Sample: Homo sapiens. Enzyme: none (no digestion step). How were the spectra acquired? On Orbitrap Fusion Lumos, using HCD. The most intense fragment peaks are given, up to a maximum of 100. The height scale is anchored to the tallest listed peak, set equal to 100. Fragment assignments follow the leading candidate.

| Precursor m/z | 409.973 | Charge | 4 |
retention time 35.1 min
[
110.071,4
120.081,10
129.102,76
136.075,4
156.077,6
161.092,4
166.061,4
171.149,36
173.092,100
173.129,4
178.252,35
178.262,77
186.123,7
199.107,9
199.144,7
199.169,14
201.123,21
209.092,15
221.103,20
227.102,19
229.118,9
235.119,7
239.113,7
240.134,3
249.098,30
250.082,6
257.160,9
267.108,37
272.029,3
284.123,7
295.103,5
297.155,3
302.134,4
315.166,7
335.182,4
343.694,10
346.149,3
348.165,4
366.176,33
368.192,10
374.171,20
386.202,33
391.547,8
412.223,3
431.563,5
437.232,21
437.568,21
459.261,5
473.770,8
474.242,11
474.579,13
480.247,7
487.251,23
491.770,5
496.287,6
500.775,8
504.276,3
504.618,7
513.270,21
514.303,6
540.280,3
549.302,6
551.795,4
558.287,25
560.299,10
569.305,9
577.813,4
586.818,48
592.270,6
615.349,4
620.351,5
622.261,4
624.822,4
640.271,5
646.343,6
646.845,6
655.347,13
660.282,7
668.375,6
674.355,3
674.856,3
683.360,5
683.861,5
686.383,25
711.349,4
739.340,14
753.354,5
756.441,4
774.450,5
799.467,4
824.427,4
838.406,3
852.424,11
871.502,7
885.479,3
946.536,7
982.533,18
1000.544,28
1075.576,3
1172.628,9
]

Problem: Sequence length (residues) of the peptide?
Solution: 15 amino acid residues.

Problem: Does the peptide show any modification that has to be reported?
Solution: No, none.

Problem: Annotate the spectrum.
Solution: 173.09 is y2 +PG, 302.13 is y3 +E, 487.25 is y5 +GK, 558.29 is y6 +A, 686.38 is y7 +K, 343.69 is y7^2, 799.47 is y8 +L, 946.54 is y9 +F, 473.77 is y9^2, 1075.58 is y10 +E, 1172.63 is y11 +P, 586.82 is y11^2, 391.55 is y11^3, 655.35 is y12^2 +H, 437.23 is y12^3, 480.25 is y13^3 +E, 513.27 is y14^3 +V, 199.14 is b2 +VV, 838.41 is b7, 668.38 is b12^2, 284.12 is y3-18, 412.22 is y4-18, 540.28 is y6-18, 335.18 is y7-17^2, 577.81 is y11-18^2, 646.34 is y12-18^2, 711.35 is y13-17^2, 171.15 is a2, 257.16 is KAG internal, 297.16 is GKE-18 internal, 315.17 is GKE internal, 348.17 is VEH-18 internal, 366.18 is VEH internal, 374.17 is PEF internal, 386.20 is AGKE internal, 615.35 is PEFLK internal, 110.07 is immonium H, 120.08 is immonium F, 437.57 is y12^3 isotope, 646.85 is y12-18^2 isotope

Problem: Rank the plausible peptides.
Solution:
  VVEHPEFLKAGKEPG 99%

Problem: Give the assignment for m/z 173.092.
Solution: The ion at m/z 173.092 is y2, corresponding to the last 2 residues (PG), charge 1+.

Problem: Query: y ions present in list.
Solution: y2, y3, y5, y6, y7, y8, y9, y10, y11, y12, y13 and y14.

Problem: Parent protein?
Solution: Gelsolin (GSN, P06396), residues 53 to 67 (not unique: other genes encoding it, 1).